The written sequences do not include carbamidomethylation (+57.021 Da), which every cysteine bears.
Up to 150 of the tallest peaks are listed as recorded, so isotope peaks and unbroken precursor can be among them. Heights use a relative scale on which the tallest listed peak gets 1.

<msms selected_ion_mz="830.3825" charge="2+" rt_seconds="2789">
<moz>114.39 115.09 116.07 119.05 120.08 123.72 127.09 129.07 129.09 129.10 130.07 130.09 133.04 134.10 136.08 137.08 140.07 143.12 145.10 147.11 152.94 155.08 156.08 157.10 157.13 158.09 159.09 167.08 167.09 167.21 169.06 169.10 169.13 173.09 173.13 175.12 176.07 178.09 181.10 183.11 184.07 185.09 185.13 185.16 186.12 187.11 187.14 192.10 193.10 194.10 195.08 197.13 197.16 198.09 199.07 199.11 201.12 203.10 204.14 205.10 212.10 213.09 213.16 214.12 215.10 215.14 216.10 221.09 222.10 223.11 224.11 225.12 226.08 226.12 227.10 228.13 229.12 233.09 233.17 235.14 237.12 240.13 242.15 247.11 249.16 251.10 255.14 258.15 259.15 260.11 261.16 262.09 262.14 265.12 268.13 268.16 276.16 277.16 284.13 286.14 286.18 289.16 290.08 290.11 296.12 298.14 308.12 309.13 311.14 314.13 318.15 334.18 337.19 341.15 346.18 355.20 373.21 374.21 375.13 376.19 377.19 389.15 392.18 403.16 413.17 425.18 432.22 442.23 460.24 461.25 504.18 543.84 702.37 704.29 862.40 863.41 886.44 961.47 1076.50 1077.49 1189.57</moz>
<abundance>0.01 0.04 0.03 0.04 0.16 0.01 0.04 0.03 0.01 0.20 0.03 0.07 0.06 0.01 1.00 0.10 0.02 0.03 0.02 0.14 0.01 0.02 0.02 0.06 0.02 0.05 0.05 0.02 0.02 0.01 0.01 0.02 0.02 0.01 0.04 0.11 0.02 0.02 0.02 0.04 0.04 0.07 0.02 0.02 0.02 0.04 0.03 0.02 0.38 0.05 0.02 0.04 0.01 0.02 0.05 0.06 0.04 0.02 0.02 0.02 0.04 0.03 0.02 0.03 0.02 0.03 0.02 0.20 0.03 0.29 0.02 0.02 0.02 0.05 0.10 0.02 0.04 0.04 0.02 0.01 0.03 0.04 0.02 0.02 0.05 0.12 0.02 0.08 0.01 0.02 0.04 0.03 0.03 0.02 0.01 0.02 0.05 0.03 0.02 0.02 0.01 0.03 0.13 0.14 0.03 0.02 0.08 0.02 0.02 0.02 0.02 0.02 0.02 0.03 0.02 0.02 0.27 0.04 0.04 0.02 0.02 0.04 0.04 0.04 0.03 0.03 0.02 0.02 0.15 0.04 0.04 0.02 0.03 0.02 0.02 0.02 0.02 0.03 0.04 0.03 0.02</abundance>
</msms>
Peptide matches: {"GYSYLDVCEISPEK": "very strong, 99%"}
Mass error: +0.4 ppm
Bonds covered: 11 of 13
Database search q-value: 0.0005
Residues whose order the peaks leave open: G1-Y2, E9-I10
Marked peaks: 136.08 [Imm-Y], 193.10 [a2], 223.11 [internal YS-28], 373.21 [y3], 221.09 [b2], 129.10 [y1-18], 460.24 [y4], 290.11 [b3-18], 147.11 [y1], 290.08 [internal CE], 251.10 [internal YS], 227.10 [internal PE], 137.08 [Imm-Y M+1], 308.12 [b3], 258.15 [y2-18], 130.09 [y1-17], 185.09 [internal SP], 199.11 [internal PE-28], 133.04 [Imm-C(cam)], 157.10 [internal SP-28], 276.16 [y2], 194.10 [a2 M+1], 173.13 [internal IS-28], 201.12 [internal IS], 1076.50 [y9], 403.16 [internal CEI], 504.18 [internal DVCE], 233.09 [internal YS-18], 183.11 [internal IS-18], 229.12 [internal LD], 187.11 [internal DV-28], 389.15 [internal VCE], 374.21 [y3 M+1], 461.25 [y4 M+1], 375.13 [internal DVC], 392.18 [internal YLD], 961.47 [y8], 262.09 [internal CE-28], 222.10 [b2 M+1], 702.37 [y6], 296.12 [internal SPE-18], 442.23 [y4-18], 862.40 [y7], 355.20 [y3-18], 167.08 [internal SP-18], 309.13 [b3 M+1], 215.10 [internal DV], 314.13 [internal SPE], 1189.57 [y10], 260.11 [internal VC], 224.11 [internal YS-28 M+1], 863.41 [y7 M+1], 259.15 [y2-18 M+1]

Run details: Digestion of the proteins employed trypsin. Fragmentation used: HCD.